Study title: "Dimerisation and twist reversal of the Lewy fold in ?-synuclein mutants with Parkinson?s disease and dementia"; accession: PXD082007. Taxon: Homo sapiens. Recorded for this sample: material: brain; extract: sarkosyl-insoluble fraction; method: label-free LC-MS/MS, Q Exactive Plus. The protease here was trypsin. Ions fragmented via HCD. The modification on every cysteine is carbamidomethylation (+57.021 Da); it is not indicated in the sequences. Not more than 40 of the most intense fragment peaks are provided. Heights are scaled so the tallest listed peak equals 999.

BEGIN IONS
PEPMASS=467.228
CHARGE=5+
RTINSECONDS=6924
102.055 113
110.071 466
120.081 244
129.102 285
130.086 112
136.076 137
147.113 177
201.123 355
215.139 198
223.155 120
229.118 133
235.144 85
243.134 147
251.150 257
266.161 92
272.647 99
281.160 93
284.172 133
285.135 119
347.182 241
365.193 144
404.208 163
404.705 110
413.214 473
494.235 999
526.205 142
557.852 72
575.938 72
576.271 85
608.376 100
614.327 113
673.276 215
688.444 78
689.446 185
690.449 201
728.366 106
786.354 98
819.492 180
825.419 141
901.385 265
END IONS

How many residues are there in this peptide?
Length: 19 residues.

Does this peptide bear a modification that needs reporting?
None to report.

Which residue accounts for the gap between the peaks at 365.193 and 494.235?
That is a gap of 129.042, so it matches glutamate (E) (residue mass 129.043).

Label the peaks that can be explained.
y1 +K (147.113), y2 +H (284.172), y5 +DSK (614.327), y6 +N (728.366), y7 +P (825.419), y7²⁺ (413.214), y14³⁺ (575.938), b2 +HL (251.150), b3 +N (365.193), b4 +E (494.235), y1-H2O (129.102), y1-NH3 (130.086), y2-H2O (266.161), y7-H2O²⁺ (404.208), y7-NH3²⁺ (404.705), b3-H2O (347.182), a2 (223.155), int(ID-CO) (201.123), int(EI-CO) (215.139), int(ID) (229.118), int(EI) (243.134), int(FH) (285.135), int(HCID) (526.205), immonium E (102.055), immonium H (110.071), immonium F (120.081), y14³⁺ 13C (576.271)

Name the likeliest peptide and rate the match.
1. HLNEIDLFHCIDPNDSKHK (99%)

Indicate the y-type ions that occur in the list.
y1, y2, y5, y6, y7 and y14.

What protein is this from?
Prostaglandin E synthase 3 (PTGES3, Q15185), residues 49 to 67.